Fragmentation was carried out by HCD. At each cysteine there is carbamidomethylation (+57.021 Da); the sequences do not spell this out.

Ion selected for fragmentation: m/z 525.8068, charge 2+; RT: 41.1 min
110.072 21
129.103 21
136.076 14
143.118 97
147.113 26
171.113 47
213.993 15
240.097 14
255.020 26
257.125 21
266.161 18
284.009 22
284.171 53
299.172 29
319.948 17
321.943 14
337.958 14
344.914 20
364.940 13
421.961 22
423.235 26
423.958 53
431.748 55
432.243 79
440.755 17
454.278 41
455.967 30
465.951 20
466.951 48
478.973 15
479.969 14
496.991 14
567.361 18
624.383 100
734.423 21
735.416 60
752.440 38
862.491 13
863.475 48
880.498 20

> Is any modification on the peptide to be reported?
No, none to report.

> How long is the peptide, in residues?
Number of residues: 10.

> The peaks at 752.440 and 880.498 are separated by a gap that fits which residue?
The distance between the peaks is 128.058, which fits the residue mass of glutamine (Q), 128.059.

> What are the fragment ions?
147.113 y1 +K
284.171 y2 +H
454.278 y4 +GL
567.361 y5 +I
624.383 y6 +G
752.440 y7 +Q
880.498 y8 +Q
440.755 y8^2+
171.113 b2 +GL
299.172 b3 +Q
129.103 y1-18
266.161 y2-18
735.416 y7-17
863.475 y8-17
432.243 y8-17^2+
143.118 a2
257.125 int(QQ)
110.072 immonium H

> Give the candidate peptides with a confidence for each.
  GLQQGIGLHK, probability 99%

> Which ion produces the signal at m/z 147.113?
Peak m/z 147.113 -> y1: the last residue (K), charge 1+.

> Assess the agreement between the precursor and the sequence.
theoretical_mz=525.8064; error=+0.8 ppm.